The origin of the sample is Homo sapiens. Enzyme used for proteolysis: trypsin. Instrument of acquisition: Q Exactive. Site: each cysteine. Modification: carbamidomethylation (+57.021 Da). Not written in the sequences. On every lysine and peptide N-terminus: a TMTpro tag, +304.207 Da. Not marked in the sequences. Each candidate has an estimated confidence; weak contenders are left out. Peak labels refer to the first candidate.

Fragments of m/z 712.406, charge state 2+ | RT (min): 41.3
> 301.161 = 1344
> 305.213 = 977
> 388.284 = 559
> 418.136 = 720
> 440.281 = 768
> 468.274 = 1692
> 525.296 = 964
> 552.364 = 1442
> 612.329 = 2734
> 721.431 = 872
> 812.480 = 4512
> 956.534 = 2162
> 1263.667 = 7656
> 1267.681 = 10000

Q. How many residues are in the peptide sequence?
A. Its length is 7 residues.

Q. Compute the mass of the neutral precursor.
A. Mass (neutral) 1422.797 Da, computed as (m/z − 1.00728) × 2.

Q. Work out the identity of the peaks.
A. 812.480: y4, 612.329: b3, 956.534: y6, 468.274: b1, 552.364: y2, 305.213: cleaved tag, 525.296: b2, 440.281: a1

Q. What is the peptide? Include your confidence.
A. YGSPYTK (firm)

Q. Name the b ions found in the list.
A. b1, b2 and b3.